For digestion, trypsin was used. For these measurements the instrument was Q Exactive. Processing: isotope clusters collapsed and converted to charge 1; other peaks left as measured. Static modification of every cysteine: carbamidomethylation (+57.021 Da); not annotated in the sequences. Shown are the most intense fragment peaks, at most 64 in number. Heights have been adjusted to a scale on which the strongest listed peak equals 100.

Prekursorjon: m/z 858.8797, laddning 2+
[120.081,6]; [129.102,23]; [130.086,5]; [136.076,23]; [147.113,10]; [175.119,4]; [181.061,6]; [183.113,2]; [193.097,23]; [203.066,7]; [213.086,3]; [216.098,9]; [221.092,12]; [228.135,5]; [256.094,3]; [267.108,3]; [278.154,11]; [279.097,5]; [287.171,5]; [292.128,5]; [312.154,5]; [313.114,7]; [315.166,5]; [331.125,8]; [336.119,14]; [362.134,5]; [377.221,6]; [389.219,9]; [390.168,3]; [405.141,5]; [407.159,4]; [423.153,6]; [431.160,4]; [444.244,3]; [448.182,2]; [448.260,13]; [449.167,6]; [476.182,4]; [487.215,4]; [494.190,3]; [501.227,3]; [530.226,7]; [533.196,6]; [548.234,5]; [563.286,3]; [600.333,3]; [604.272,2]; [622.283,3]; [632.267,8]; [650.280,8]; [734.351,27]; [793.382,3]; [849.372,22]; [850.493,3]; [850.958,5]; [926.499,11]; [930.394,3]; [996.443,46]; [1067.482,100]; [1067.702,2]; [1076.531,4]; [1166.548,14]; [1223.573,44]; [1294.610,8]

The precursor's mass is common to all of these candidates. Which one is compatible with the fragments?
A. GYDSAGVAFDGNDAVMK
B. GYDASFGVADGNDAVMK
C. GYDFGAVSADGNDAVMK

A
Matches among the b and y ions: 17 for A, 12 for B and 9 for C.

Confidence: 99%
What each peak is:
immonium F	120.081
y1-H2O	129.102
y1-NH3	130.086
immonium Y	136.076
y1	147.113
a2	193.097
internal DS	203.066
internal SAG	216.098
b2	221.092
internal AGV	228.135
y2	278.154
internal YD	279.097
internal SAGV	315.166
internal DSAG	331.125
b3	336.119
y3	377.221
b4-H2O	405.141
b4	423.153
y4	448.260
b5-H2O	476.182
b5	494.190
b6-H2O	533.196
y5	563.286
a7	622.283
b7-H2O	632.267
b7	650.280
y7	734.351
y8	849.372
y9	996.443
y10	1067.482
y11	1166.548
y12	1223.573
y13	1294.610